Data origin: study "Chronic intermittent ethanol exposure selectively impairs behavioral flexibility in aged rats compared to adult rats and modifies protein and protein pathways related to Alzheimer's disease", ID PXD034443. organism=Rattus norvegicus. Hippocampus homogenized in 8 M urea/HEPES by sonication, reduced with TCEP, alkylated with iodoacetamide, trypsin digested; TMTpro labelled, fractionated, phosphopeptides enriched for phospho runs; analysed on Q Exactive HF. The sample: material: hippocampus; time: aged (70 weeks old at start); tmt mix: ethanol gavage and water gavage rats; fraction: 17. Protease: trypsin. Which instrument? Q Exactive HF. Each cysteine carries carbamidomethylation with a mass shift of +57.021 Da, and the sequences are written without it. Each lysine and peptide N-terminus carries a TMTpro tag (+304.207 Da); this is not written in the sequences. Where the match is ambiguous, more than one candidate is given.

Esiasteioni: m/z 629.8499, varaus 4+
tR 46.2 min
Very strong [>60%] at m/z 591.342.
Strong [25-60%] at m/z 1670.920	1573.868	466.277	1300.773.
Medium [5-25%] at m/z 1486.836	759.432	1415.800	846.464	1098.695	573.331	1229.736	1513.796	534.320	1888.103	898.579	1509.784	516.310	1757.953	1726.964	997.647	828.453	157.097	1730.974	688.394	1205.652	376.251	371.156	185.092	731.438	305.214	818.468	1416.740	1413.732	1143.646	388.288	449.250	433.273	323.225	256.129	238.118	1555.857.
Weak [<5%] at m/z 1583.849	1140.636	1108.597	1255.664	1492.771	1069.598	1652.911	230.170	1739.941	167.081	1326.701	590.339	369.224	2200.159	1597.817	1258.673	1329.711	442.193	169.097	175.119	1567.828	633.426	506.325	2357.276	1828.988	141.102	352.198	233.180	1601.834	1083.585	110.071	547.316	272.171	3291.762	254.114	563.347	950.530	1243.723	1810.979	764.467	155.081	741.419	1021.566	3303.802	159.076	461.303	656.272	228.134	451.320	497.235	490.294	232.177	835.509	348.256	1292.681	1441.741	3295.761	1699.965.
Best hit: AGTGPASPSADAMTVKPPPR
Confidence: almost certain
Other contenders: -
PTMs: only the fixed ones
Elemental formula: C97[13C]14H184N26[15N]4O33S
Calculated monoisotopic mass: 2515.3714 Da
Mass error: -0.4 ppm
Explained intensity: 75%
Backbone bonds with an ion: 19 of 19
Taxon: Rattus norvegicus
Precursor neutral mass: 2515.370 Da
Residues whose order the peaks leave open: none
Ions assigned: b4 (591.342), y13 (1670.920), y12 (1573.868), y4 (466.277), y9 (1300.773), y11 (1486.836), b6 (759.432), y10 (1415.800), b7 (846.464), y7 (1098.695), b4-H2O (573.331), y8 (1229.736), b3 (534.320), y5 (898.579), b3-H2O (516.310), y14 (1757.953), y6 (997.647), b7-H2O (828.453), int SP-CO (157.097), b5 (688.394), b1 (376.251), int PSAD (371.156), int SP (185.092), a6 (731.438), tag ion (305.214), a7 (818.468), y4-NH3 (449.250), b2 (433.273), int TGP (256.129), int TGP-H2O (238.118), y12-H2O (1555.857), y13-H2O (1652.911), y14-H2O (1739.941), int SP-H2O (167.081), y3 (369.224), int PSADA (442.193), int PA (169.097), y1 (175.119), int TVK (633.426), a3 (506.325), y15 (1828.988), int PA-CO (141.102), y3-NH3 (352.198), y2 (272.171), a4 (563.347), y15-H2O (1810.979), int MTVK (764.467), int GP (155.081), b6-H2O (741.419), int GT (159.076), a1 (348.256)